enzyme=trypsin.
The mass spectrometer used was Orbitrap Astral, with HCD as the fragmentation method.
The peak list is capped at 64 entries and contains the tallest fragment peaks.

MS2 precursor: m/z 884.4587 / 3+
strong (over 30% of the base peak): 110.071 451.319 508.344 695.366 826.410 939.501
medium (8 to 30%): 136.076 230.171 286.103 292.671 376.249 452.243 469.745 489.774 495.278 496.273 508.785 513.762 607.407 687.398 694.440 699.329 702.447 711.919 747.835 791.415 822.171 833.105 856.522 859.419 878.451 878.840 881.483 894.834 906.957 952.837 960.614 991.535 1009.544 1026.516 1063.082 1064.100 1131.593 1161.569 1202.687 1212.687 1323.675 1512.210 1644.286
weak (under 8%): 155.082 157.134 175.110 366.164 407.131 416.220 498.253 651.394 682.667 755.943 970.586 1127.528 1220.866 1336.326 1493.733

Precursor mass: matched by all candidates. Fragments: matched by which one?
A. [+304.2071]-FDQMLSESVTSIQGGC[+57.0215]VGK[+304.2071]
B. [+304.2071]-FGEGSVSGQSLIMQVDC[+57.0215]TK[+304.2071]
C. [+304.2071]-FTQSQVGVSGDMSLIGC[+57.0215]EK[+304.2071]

The answer is A. b and y ions matched to peaks: 9 for A, 3 for B and 2 for C.

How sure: near certain
Fragment annotation:
- 451.32: y1
- 508.34: y2
- 607.41: y3
- 695.37: b3
- 826.41: b4
- 878.45: precursor-18^3+
- 881.48: y6
- 939.50: b5
- 1009.54: y7
- 1026.52: b6
- 1323.68: b9-18